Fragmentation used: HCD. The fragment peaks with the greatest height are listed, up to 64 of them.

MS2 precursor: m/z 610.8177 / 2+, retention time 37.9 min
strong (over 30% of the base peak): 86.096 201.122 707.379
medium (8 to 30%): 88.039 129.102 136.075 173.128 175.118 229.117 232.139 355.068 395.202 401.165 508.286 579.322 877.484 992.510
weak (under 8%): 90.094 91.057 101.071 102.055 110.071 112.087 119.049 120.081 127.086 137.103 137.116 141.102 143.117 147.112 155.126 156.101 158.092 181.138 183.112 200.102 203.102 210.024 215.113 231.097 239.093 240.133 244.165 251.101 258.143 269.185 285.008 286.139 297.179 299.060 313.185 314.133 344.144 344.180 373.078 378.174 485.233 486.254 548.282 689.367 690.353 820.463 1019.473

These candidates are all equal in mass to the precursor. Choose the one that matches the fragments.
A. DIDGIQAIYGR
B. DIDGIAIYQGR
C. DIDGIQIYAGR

Select A (DIDGIQAIYGR).

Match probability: 0.99
Peak labels: 86.10: immonium L/I | 88.04: a1 | 101.07: immonium Q | 112.09: immonium R-NH3 | 136.08: immonium Y | 158.09: y1-NH3 | 175.12: y1 | 200.10: internal QA | 201.12: a2 | 215.11: y2-NH3 | 229.12: b2 | 232.14: y2 | 286.14: internal IDG | 313.19: internal IQA | 344.14: b3 | 378.17: y3-NH3 | 395.20: y3 | 401.17: b4 | 508.29: y4 | 579.32: y5 | 690.35: y6-NH3 | 707.38: y6 | 820.46: y7 | 877.48: y8 | 992.51: y9